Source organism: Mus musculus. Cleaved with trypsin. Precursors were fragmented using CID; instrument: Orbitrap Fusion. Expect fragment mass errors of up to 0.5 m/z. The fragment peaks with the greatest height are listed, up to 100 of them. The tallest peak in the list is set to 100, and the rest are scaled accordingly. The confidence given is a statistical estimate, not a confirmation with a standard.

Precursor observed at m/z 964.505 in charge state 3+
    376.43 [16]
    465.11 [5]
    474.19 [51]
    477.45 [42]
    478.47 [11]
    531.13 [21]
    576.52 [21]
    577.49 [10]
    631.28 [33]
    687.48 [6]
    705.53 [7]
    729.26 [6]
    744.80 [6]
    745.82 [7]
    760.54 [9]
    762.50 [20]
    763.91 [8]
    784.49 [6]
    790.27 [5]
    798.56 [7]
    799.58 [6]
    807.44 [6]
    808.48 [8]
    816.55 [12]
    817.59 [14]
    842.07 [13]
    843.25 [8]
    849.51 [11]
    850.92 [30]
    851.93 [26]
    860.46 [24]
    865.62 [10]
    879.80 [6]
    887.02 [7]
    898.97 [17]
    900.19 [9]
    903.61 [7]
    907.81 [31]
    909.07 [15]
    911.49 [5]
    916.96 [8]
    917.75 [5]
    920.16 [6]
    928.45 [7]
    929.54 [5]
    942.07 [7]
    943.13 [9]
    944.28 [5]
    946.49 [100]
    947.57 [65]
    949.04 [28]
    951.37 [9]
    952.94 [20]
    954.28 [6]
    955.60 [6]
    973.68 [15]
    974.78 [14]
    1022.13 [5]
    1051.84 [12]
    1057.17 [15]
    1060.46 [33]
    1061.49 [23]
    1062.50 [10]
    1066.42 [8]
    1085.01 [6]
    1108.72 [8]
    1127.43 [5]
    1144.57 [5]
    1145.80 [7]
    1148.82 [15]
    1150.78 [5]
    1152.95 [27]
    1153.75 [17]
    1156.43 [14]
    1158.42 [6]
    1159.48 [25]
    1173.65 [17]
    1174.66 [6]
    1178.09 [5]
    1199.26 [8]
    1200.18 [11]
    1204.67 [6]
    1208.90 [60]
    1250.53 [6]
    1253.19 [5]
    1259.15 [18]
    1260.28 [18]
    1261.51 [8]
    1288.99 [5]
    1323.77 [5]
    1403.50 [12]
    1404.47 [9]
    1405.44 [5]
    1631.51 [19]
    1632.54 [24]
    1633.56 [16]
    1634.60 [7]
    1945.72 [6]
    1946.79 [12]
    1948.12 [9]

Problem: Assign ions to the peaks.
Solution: 376.43 y1, 474.19 y7++, 477.45 y2, 478.47 y2 13C, 576.52 y3, 577.49 y3 13C, 631.28 y10++, 705.53 y4, 744.80 y12++, 762.50 y5, 790.27 b8, 807.44 b15-H2O++, 816.55 b15++, 849.51 y6, 850.92 b16-H2O++, 907.81 b17-H2O++ or b17-NH3++, 928.45 y7-H2O, 946.49 y7, 947.57 y7 13C, 951.37 y15++, 973.68 b18++, 1022.13 b19++, 1051.84 y17++, 1060.46 y8, 1061.49 y8 13C, 1085.01 b21-H2O++, 1127.43 b11, 1173.65 y9, 1174.66 y9 13C, 1199.26 b23-H2O++, 1208.90 y20++, 1323.77 y23++, 1403.50 b13, 1404.47 b13 13C

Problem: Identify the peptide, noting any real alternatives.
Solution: NMAASTTITVHYLDLSLNPSGEVTK(+229.16) (99%)

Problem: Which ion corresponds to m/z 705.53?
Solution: The ion observed at m/z 705.53 is y4. It represents the last 4 residues (EVTK), charge 1+.

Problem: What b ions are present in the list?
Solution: b8, b11, b13, b15, b18 and b19.

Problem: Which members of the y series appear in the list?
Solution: y1, y2, y3, y4, y5, y6, y7, y8, y9, y10, y12, y15, y17, y20 and y23.

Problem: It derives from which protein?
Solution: CD166 antigen (Alcam, Q61490), residues 320 to 344.